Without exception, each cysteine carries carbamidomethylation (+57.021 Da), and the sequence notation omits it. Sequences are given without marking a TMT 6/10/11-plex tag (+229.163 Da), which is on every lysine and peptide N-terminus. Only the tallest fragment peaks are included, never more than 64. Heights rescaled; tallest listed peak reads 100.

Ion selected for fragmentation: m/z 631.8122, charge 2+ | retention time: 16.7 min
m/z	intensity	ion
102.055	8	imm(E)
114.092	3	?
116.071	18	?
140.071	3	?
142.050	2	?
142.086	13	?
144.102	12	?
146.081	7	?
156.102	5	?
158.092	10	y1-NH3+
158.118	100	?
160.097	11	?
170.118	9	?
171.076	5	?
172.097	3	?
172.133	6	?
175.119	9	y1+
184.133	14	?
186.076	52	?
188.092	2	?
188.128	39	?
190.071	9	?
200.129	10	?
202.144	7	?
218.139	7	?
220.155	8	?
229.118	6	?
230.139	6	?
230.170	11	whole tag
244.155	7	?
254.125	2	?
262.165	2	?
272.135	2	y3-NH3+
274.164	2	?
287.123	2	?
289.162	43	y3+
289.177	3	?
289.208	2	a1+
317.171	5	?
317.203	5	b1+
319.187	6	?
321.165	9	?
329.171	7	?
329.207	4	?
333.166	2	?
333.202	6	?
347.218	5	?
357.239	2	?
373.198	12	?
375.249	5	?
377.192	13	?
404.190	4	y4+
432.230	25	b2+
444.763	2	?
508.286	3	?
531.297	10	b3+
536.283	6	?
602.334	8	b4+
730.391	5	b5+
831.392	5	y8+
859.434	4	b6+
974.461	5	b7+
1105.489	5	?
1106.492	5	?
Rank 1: SDVAQEDGGR
Confidence: very strong, 99%
Modifications: only the fixed ones
Molecular formula: C47[13C]4H84N15[15N]O21
Theoretical neutral mass: 1261.6101 Da
Mass error: -0.2 ppm
Intensity explained: 25%
Bond coverage: 8 of 9
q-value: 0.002
Observed mass: 1261.610 Da
Specificity: one end was not made by the enzyme
Order not shown by the fragments: none

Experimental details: The sample was prepared from Mus musculus. Experimental condition: strain: C57BL/6 background; material: tibialis anterior muscle; health: mixed: healthy and Duchenne muscular dystrophy models; multiplexed genotypes: wild type, mdx, mdx52 (3 mice each); fraction: IEF fraction 11. Digestion: trypsin. Acquired on Q Exactive with HCD.